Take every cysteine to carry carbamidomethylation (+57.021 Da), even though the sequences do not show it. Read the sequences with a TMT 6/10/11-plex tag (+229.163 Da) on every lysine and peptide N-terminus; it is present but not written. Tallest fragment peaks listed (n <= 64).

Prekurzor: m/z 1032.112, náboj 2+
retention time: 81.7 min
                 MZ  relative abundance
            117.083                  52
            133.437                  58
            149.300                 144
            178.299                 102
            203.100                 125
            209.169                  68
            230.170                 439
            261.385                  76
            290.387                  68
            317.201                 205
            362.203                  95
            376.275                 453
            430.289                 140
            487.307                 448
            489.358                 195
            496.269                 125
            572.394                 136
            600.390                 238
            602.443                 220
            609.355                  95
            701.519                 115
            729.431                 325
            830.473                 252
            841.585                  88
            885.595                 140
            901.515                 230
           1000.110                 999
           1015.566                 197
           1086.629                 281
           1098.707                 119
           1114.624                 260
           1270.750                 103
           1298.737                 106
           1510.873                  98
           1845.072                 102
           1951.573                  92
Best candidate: SLGIETAGGVM[Oxidation]TVLIK
Match probability: 70%
Other candidates: SLGLETAGGVM[Oxidation]TVLIK, 25%
Mass alone cannot separate the I and L versions.
Ions assigned, taking the likeliest candidate: precursor-CH4SO++ (1000.110), y1+ (376.275), b3+ (487.307), intact tag (230.170), b5+ (729.431), a10+ (1086.629), b10+ (1114.624), b6+ (830.473), b4+ (600.390), b7+ (901.515), y3+ (602.443), b1+ (317.201), b9+ (1015.566), y2+ (489.358), y6-CH4SO+ (885.595), b2+ (430.289), a4+ (572.394), y9-CH4SO+ (1098.707), y4+ (701.519), b14-CH4SO+ (1510.873)

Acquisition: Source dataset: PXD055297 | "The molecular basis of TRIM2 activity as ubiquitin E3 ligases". The study's record names Homo sapiens and Mus musculus. Sample conditions: method: TMT isobaric labelling, high pH reversed-phase fractionation, nanoLC-MS/MS DDA; fraction: fraction 7. Proteins were subjected to digestion with trypsin. How were the ions fragmented? By HCD.